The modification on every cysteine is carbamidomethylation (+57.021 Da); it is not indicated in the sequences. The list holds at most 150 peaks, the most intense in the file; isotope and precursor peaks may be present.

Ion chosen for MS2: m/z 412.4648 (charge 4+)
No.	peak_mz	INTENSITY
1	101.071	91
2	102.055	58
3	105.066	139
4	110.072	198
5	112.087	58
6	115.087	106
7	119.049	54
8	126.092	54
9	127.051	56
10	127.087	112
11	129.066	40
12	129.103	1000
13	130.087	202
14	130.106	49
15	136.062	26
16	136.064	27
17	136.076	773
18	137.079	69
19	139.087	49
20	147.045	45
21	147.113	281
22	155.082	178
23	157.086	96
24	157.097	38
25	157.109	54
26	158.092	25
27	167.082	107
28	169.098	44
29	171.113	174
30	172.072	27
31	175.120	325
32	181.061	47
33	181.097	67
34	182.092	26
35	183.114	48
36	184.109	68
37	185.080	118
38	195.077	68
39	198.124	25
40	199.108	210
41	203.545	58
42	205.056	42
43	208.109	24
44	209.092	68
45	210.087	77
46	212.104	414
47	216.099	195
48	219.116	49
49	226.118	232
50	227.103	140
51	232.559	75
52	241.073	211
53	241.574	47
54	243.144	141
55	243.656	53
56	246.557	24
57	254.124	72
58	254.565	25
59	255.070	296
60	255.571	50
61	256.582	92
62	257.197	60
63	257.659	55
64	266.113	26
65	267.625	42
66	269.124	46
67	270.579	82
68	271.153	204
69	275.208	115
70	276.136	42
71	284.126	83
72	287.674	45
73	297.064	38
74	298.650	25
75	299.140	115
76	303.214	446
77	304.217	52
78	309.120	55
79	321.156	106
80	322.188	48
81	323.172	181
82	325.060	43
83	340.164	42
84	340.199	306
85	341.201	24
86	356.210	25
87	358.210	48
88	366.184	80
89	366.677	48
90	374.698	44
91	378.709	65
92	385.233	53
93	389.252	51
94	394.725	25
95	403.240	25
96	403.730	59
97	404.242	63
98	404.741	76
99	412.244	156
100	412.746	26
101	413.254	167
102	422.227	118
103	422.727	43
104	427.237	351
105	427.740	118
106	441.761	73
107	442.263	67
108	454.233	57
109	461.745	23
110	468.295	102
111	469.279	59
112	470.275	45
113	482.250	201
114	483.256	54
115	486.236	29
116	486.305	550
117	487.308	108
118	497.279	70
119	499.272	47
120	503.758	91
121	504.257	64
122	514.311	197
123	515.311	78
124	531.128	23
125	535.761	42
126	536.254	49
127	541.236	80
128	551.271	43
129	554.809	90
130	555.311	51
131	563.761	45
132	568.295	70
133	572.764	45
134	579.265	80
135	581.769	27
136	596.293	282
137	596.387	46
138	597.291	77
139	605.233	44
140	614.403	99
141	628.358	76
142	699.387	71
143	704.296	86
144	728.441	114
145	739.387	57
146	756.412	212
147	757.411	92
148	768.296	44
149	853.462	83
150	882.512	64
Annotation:
mz,ion
175.120,y1
303.214,y2
514.311,y4
257.659,y4++
628.358,y5
699.387,y6
756.412,y7
378.709,y7++
853.462,y8
427.237,y8++
271.153,b2
482.250,b4
596.293,b5
298.650,b5++
157.109,y1-H2O
158.092,y1-NH3
497.279,y4-NH3
739.387,y7-NH3
254.124,b2-NH3
579.265,b5-NH3
568.295,a5
226.118,internal PGA
340.164,internal PGAN
340.199,internal PNK
112.087,immonium R-NH3
304.217,y2 iso1
341.201,internal PNK iso1
427.740,y8++ iso1
483.256,b4 iso1
515.311,y4 iso1
597.291,b5 iso1
757.411,y7 iso1
Match: RNPNNPTPGANPNKR
Chance of being right: 99%
PTMs: none; Molecular formula: C67H111N27O22; Bond coverage: 10 of 14; From protein: TAH-1 (tah-1, U9W375); Location: 100-114; Neutral mass: 1645.830 Da; Residues the ladder does not order: R1-N2, P3-N4, P6-T7, P12-N13

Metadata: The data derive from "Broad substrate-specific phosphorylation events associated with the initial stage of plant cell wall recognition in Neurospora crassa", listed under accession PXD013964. Sample origin: Neurospora crassa. Conditions of this sample: strain: FGSC 2489; genotype: wild type; medium: Vogel's salts, pre-grown on 2% sucrose; treatment: D-xylose; dose: 2 mM; time: 2 minute. Cleavage enzyme: trypsin. MS used: Q Exactive.